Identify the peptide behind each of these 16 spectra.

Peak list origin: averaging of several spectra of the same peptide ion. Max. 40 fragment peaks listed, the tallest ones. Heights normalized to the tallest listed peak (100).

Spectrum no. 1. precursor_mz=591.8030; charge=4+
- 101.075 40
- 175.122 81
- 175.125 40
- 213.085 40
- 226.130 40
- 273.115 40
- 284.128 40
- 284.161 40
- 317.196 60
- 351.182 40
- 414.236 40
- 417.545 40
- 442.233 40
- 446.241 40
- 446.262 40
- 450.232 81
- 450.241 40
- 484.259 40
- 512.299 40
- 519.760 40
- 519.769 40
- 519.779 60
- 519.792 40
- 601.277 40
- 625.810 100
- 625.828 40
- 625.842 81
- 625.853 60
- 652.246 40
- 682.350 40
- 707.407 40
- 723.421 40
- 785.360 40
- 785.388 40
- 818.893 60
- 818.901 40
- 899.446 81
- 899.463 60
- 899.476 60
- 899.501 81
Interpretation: LTSGQQISGEIPDASPDRHSIR, probability 0.90
Elemental formula: C98H162N32O36 | Monoisotopic mass: 2363.1829 Da | Bonds covered: 7 of 21
Peak identities: 175.12 y1, 512.30 y4, 484.26 y8²⁺, 519.78 y9²⁺, 625.81 y11²⁺, 417.55 y11³⁺, 682.35 y12²⁺, 818.90 y15²⁺, 284.16 b3-H2O, 273.12 int SGQ, 284.13 int PDA

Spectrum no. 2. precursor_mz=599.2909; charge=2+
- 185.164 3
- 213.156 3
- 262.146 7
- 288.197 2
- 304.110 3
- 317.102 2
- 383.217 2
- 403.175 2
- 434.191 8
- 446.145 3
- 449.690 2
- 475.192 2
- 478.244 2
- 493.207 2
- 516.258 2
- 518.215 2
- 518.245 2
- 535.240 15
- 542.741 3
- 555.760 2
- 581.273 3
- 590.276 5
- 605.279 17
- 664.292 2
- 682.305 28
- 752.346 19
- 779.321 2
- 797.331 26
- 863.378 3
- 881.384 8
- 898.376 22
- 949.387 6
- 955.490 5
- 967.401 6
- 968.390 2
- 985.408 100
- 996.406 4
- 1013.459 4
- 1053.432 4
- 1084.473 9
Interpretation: LVSTDFTGDSR, probability 0.99
Elemental formula: C50H80N14O20 | Monoisotopic mass: 1196.5673 Da | Bonds covered: 8 of 10 | Taxon: Zea mays
Peak identities: 262.15 y2, 434.19 y4, 535.24 y5, 682.31 y6, 797.33 y7, 898.38 y8, 449.69 y8²⁺, 985.41 y9, 493.21 y9²⁺, 1084.47 y10, 542.74 y10²⁺, 213.16 b2, 516.26 b5, 518.22 y5-NH3, 664.29 y6-H2O, 779.32 y7-H2O, 967.40 y9-H2O, 185.16 a2, 590.28 parent-H2O²⁺, 304.11 int STD, 403.18 int VSTD, 968.39 y9-H2O M+1

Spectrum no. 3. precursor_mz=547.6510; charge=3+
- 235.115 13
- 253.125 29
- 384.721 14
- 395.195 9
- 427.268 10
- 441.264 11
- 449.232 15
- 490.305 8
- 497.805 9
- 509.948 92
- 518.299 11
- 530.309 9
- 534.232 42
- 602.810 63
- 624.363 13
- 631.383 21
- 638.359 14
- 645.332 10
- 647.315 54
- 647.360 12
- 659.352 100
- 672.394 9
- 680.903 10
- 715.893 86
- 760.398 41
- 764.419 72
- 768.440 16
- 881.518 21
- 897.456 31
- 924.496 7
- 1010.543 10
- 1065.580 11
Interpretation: LPIIGHLHLIGSHPH, probability 0.99
Elemental formula: C77H121N23O17 | Monoisotopic mass: 1639.9311 Da | Bonds covered: 10 of 14 | Taxon: Zea mays
Peak identities: 253.13 y2, 534.23 y5, 647.32 y6, 760.40 y7, 897.46 y8, 449.23 y8²⁺, 1010.54 y9, 602.81 y11²⁺, 659.35 y12²⁺, 715.89 y13²⁺, 764.42 y14²⁺, 509.95 y14³⁺, 631.38 b6, 881.52 b8, 441.26 b8²⁺, 497.81 b9²⁺, 235.12 y2-H2O, 395.20 int IGSH, 518.30 int PIIGH

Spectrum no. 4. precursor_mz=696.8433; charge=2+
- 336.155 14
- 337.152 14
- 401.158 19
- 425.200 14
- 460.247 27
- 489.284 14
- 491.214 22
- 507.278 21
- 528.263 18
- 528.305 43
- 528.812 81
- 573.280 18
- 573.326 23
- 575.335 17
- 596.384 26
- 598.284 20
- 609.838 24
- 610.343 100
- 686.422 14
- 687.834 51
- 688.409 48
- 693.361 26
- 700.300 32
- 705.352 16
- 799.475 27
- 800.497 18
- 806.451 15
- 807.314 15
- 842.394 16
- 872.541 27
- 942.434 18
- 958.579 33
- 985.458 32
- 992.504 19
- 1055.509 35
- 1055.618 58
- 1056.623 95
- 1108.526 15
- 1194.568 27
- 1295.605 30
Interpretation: PTSN(deam)GEIWVFNK, probability 0.99
Elemental formula: C64H93N15O20 | Monoisotopic mass: 1391.6721 Da | Bonds covered: 7 of 11
Peak identities: 507.28 y4, 693.36 y5, 806.45 y6, 992.50 y8, 1194.57 y10, 1295.61 y11, 401.16 b4, 700.30 b7, 985.46 b9, 687.83 parent-H2O²⁺

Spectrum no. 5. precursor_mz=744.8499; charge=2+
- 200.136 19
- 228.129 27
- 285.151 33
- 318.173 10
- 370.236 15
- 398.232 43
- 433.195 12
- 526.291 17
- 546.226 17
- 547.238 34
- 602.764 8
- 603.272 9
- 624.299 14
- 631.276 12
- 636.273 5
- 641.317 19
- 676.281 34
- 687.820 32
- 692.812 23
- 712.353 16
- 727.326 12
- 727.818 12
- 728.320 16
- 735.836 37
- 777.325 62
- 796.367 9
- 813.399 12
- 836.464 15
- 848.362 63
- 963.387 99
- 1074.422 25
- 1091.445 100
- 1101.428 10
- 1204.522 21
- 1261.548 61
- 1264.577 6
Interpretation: NLGLQDATENDGNK, probability 0.99
Elemental formula: C59H97N19O26 | Monoisotopic mass: 1487.6852 Da | Bonds covered: 11 of 13
Peak identities: 318.17 y3, 433.20 y4, 547.24 y5, 676.28 y6, 777.33 y7, 848.36 y8, 963.39 y9, 1091.45 y10, 546.23 y10²⁺, 1204.52 y11, 602.76 y11²⁺, 1261.55 y12, 631.28 y12²⁺, 687.82 y13²⁺, 228.13 b2, 285.15 b3, 398.23 b4, 526.29 b5, 641.32 b6, 712.35 b7, 813.40 b8, 1074.42 y10-NH3, 796.37 b8-NH3, 200.14 a2, 370.24 a4, 735.84 parent-H2O²⁺, 603.27 y11²⁺ M+1

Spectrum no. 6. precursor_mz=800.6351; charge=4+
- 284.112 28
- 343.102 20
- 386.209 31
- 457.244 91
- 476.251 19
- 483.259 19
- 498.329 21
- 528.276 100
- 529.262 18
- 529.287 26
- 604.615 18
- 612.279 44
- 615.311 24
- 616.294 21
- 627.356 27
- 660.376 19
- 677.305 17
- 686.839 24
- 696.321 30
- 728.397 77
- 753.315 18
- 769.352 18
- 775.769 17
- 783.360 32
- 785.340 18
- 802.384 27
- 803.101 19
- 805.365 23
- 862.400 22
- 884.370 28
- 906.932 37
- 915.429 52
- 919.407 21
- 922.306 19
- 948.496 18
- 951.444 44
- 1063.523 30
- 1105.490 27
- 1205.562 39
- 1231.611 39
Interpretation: PPPTATMSPAAGGSFPELTC(cam)PADFATVAAPGGR, probability 0.90
Elemental formula: C140H215N37O45S2 | Monoisotopic mass: 3198.5114 Da | Bonds covered: 11 of 32
Peak identities: 386.21 y4, 457.24 y5, 528.28 y6, 627.36 y7, 728.40 y8, 615.31 y13²⁺, 802.38 y16²⁺, 915.43 y18²⁺, 696.32 b7, 783.36 b8, 951.44 b10, 906.93 y18-NH3²⁺, 862.40 b9-H2O, 1205.56 b14-H2O, 529.29 y6 M+1

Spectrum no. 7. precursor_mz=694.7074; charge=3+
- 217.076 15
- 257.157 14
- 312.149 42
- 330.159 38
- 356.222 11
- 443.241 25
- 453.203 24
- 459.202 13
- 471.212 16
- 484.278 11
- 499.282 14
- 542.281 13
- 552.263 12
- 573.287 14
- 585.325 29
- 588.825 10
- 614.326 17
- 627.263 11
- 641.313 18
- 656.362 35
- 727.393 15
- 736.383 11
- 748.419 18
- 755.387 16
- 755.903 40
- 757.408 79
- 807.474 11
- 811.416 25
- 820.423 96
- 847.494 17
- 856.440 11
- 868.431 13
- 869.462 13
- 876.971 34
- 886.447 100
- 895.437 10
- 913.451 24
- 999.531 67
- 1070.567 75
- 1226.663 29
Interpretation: N(deam)TLIEGGGIGVAIETATSHIK, probability 0.99
Elemental formula: C90H152N24O32 | Monoisotopic mass: 2081.1004 Da | Bonds covered: 14 of 20
Peak identities: 484.28 y4, 585.33 y5, 656.36 y6, 757.41 y7, 886.45 y8, 999.53 y9, 1070.57 y10, 1226.66 y12, 727.39 y15²⁺, 755.90 y16²⁺, 820.42 y17²⁺, 876.97 y18²⁺, 217.08 b2, 330.16 b3, 443.24 b4, 856.44 b9, 913.45 b10, 868.43 y8-H2O, 811.42 y17-H2O²⁺, 312.15 b3-H2O, 895.44 b10-H2O

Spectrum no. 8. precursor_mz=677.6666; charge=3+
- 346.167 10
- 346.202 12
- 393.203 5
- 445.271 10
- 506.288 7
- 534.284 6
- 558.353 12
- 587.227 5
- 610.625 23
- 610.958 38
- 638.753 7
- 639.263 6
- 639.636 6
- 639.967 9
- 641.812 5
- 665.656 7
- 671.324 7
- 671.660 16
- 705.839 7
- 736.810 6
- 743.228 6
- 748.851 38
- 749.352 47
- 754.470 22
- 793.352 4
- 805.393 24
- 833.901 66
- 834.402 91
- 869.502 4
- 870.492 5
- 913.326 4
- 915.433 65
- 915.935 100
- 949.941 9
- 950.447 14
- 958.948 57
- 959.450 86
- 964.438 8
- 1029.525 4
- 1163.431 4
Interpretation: LSYGLSQ(deam)DHC(cam)DPVLVAQK, probability 0.99
Elemental formula: C88H139N23O30S | Monoisotopic mass: 2029.9779 Da | Bonds covered: 11 of 17
Peak identities: 346.20 y3, 445.27 y4, 558.35 y5, 754.47 y7, 869.50 y8, 1029.53 y9, 705.84 y12²⁺, 749.35 y13²⁺, 834.40 y15²⁺, 915.94 y16²⁺, 610.96 y16³⁺, 959.45 y17²⁺, 639.97 y17³⁺, 534.28 b5, 639.26 b11²⁺, 950.45 y17-H2O²⁺, 346.17 b3-H2O, 506.29 a5, 671.66 parent-H2O³⁺

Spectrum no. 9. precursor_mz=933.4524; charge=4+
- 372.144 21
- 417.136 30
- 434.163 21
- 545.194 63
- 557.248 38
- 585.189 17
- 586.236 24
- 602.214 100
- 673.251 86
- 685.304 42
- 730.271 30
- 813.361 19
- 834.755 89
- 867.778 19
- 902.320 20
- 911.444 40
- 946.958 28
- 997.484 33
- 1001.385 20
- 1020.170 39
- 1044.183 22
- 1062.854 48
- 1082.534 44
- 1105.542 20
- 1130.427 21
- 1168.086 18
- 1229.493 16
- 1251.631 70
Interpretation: (ac)-MDQQGAGGDVEVPAGLGLTAAEYEQLRPTVDAHHR, probability 0.90
Elemental formula: C158H248N48O55S | Monoisotopic mass: 3729.7805 Da | Bonds covered: 13 of 34
Peak identities: 911.44 y15²⁺, 946.96 y16²⁺, 997.48 y17²⁺, 1082.53 y19²⁺, 1251.63 y23²⁺, 834.76 y23³⁺, 867.78 y24³⁺, 1020.17 y29³⁺, 1062.85 y31³⁺, 1105.54 y32³⁺, 417.14 b3, 545.19 b4, 602.21 b5, 673.25 b6, 730.27 b7, 902.32 b9, 1001.39 b10, 1130.43 b11, 1229.49 b12, 585.19 b5-NH3, 372.14 int DQQ

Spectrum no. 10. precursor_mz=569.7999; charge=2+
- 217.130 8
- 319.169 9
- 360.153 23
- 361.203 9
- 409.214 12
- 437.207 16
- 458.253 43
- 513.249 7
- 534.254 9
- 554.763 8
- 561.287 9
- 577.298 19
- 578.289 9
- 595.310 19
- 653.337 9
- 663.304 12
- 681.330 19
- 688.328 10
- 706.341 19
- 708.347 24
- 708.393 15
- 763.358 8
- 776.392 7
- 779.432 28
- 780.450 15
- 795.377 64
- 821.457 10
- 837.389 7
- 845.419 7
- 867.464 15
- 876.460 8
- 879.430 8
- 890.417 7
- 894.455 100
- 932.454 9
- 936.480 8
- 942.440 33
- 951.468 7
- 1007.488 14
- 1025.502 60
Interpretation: LMDAIHPTAGL, probability 0.99
Elemental formula: C50H83N13O15S | Monoisotopic mass: 1137.5852 Da | Bonds covered: 9 of 10
Peak identities: 361.20 y4, 458.25 y5, 595.31 y6, 708.39 y7, 779.43 y8, 894.46 y9, 1025.50 y10, 513.25 y10²⁺, 360.15 b3, 681.33 b6, 879.43 b8, 1007.49 b10, 577.30 y6-H2O, 932.45 b9-H2O, 653.34 a6, 437.21 int DAIH

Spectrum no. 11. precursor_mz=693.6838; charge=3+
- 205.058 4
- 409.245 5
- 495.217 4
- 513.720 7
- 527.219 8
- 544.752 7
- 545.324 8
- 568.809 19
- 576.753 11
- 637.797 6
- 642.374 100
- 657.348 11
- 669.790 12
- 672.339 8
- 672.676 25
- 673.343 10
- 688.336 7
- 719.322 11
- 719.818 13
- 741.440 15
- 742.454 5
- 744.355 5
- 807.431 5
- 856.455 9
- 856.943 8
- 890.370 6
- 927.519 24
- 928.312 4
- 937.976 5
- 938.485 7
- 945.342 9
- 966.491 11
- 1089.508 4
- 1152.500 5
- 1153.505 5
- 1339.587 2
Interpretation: M(ox)GYVQTHGYVWVPPTLSK, probability 0.99
Elemental formula: C97H143N23O26S | Monoisotopic mass: 2078.0295 Da | Bonds covered: 9 of 17
Peak identities: 545.32 y5, 642.37 y6, 741.44 y7, 927.52 y8, 856.46 y15²⁺, 937.98 y16²⁺, 966.49 y17²⁺, 205.06 b2, 890.37 b8, 527.22 b9²⁺, 1152.50 b10, 576.75 b10²⁺, 669.79 b11²⁺, 719.32 b12²⁺, 672.34 parent-CH4SO³⁺, 409.25 int PPTL, 719.82 b12²⁺ M+1, 742.45 y7 M+1, 856.94 y15²⁺ M+1, 938.49 y16²⁺ M+1, 1153.51 b10 M+1

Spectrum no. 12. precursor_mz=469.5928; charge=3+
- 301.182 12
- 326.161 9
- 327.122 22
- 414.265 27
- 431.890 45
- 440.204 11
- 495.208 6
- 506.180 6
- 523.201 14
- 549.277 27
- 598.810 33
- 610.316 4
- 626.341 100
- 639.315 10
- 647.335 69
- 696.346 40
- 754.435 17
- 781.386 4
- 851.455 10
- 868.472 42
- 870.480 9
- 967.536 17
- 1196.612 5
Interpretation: LPDNVNKPDLGPK, probability 0.99
Elemental formula: C62H103N17O20 | Monoisotopic mass: 1405.7565 Da | Bonds covered: 9 of 12
Peak identities: 301.18 y3, 414.27 y4, 626.34 y6, 754.44 y7, 868.47 y8, 967.54 y9, 1196.61 y11, 598.81 y11²⁺, 647.34 y12²⁺, 431.89 y12³⁺, 326.16 b3, 440.20 b4, 851.46 y8-NH3, 327.12 int PDN

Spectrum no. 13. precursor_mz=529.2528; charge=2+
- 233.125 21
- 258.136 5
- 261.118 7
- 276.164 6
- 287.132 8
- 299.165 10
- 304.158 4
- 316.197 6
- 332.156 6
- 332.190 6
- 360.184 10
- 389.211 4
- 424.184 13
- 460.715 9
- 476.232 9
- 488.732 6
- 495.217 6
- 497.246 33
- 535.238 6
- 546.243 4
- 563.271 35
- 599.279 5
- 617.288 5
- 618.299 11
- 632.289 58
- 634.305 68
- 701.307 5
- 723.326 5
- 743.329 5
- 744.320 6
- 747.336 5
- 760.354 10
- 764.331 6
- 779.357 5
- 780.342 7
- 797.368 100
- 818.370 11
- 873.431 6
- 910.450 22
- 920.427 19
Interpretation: M(ox)LYASSNQK, probability 0.99
Elemental formula: C44H72N12O16S | Monoisotopic mass: 1056.4910 Da | Bonds covered: 6 of 8 | Taxon: Zea mays
Peak identities: 389.21 y3, 476.23 y4, 563.27 y5, 634.31 y6, 797.37 y7, 910.45 y8, 261.12 b2, 424.18 b3, 495.22 b4, 258.14 y2-NH3, 546.24 y5-NH3, 617.29 y6-NH3, 779.36 y7-H2O, 780.34 y7-NH3, 360.18 b3-CH4SO, 233.13 a2, 497.25 parent-CH4SO²⁺

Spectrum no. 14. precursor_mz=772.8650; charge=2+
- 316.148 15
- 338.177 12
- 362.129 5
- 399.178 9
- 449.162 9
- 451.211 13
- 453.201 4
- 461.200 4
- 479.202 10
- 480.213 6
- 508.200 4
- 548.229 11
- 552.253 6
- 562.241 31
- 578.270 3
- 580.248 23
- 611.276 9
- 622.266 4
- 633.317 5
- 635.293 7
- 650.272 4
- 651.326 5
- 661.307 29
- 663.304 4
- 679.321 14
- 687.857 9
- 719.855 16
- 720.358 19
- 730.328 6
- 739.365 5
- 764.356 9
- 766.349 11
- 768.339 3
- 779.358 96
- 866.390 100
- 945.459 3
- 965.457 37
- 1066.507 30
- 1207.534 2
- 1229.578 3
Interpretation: LSDYTVSPASADYR, probability 0.99
Elemental formula: C67H101N17O25 | Monoisotopic mass: 1543.7155 Da | Bonds covered: 8 of 13
Peak identities: 338.18 y2, 453.20 y3, 611.28 y5, 779.36 y7, 866.39 y8, 965.46 y9, 1066.51 y10, 1229.58 y11, 316.15 b3, 479.20 b4, 580.25 b5, 679.32 b6, 766.35 b7, 1207.53 b12, 461.20 b4-H2O, 562.24 b5-H2O, 661.31 b6-H2O, 451.21 a4, 552.25 a5, 651.33 a6, 764.36 parent-NH3²⁺, 480.21 b4 M+1

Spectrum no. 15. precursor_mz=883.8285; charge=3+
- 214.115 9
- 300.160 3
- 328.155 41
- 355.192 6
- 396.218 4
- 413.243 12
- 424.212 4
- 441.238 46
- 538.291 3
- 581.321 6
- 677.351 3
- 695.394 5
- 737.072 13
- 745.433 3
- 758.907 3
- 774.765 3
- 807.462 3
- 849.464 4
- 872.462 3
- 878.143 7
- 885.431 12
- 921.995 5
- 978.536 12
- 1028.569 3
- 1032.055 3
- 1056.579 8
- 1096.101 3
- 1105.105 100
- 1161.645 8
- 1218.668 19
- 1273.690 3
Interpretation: NVNLPGVIVDLPTLTDKDKEDILK, probability 0.90
Elemental formula: C118H201N29O39 | Monoisotopic mass: 2648.4636 Da | Bonds covered: 8 of 23
Peak identities: 745.43 y6, 872.46 y15²⁺, 922.00 y16²⁺, 978.54 y17²⁺, 1056.58 y19²⁺, 1105.11 y20²⁺, 1161.65 y21²⁺, 774.77 y21³⁺, 1218.67 y22²⁺, 214.12 b2, 328.16 b3, 441.24 b4, 538.29 b5, 807.46 b8, 1096.10 y20-H2O²⁺, 424.21 b4-NH3, 677.35 b7-NH3, 300.16 a3, 413.24 a4, 878.14 parent-NH3³⁺, 581.32 int PGVIVD

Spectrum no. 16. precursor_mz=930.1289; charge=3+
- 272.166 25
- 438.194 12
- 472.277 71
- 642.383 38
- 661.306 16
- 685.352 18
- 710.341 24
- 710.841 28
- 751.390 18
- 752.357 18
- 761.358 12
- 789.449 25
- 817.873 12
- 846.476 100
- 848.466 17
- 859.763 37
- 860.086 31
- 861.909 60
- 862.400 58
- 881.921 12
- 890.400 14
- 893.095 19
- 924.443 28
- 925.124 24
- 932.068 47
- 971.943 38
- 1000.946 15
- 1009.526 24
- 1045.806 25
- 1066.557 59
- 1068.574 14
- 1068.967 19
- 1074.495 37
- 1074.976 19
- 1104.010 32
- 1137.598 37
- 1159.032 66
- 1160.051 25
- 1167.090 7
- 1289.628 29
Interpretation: NPPELDRPNTEGVTMAGYGFGLPISR, probability 0.90
Elemental formula: C122H190N34O39S | Monoisotopic mass: 2787.3650 Da | Bonds covered: 10 of 25
Peak identities: 472.28 y4, 642.38 y6, 789.45 y7, 846.48 y8, 1009.53 y9, 1066.56 y10, 1137.60 y11, 685.35 y13²⁺, 859.76 y24³⁺, 438.19 b4, 710.34 b13²⁺, 861.91 b16²⁺, 890.40 b17²⁺, 971.94 b18²⁺, 1159.03 b22²⁺, 1167.09 y22-H2O²⁺, 752.36 b14-NH3²⁺, 817.87 b15-NH3²⁺, 881.92 b17-NH3²⁺, 924.44 parent-NH3³⁺, 710.84 b13²⁺ M+1, 860.09 y24³⁺ M+1, 862.40 b16²⁺ M+1

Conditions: Species: Zea mays. Fragmentation | CID.